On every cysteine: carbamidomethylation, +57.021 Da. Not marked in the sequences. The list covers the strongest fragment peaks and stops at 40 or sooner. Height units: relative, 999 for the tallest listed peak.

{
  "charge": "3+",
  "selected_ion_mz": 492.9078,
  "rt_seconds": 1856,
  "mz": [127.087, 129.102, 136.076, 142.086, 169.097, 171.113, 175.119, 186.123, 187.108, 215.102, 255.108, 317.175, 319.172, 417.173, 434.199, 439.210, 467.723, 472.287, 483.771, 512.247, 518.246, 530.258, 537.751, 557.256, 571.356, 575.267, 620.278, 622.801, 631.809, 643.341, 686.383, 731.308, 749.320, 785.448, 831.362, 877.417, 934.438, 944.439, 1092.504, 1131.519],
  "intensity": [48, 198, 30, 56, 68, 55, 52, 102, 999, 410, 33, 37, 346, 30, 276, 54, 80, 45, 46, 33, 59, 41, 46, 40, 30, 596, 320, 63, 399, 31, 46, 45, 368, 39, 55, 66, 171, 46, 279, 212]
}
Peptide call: DVLGGTGKEWN(+0.98)GSR
Assignment confidence: very high, 99%
Alternatives: none in contention
Mods: deamidation on N11 | Elemental formula: C62H97N19O23 | Calculated mass: 1475.7005 Da | Precursor mass error: +0.7 ppm | Share of listed intensity explained: 85% | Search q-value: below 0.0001 | Protein match: Dipeptidase (SMACR_06589, A0A8S8ZTT7) | Observed mass: 1475.702 Da | Residues whose order the peaks leave open: D1-V2, G12-S13
Peaks accounted for:
| m/z | ion |
|---|---|
| 171.113 | int LG |
| 175.119 | y1 |
| 186.123 | int GK |
| 187.108 | a2 |
| 215.102 | b2 |
| 319.172 | y3 |
| 417.173 | y4-NH3 |
| 434.199 | y4 |
| 439.210 | y7++ |
| 467.723 | y8++ |
| 518.246 | y9++ |
| 537.751 | y10-H2O++ |
| 575.267 | y11++ |
| 620.278 | y5 |
| 622.801 | y12-H2O++ |
| 631.809 | y12++ |
| 731.308 | y6-H2O |
| 749.320 | y6 |
| 877.417 | y7 |
| 934.438 | y8 |
| 1092.504 | y10 |
| 1131.519 | y11-H2O |

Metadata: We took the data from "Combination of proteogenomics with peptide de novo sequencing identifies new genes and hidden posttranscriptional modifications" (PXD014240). Origin (species): Sordaria macrospora. The sample: strain: R19027 (wild type); genotype: wild type; genome: PRJNA391581; material: mycelium; time: 7 days; medium: BMM liquid medium; method: trypsin digestion, pH 8. Enzyme used for proteolysis: trypsin.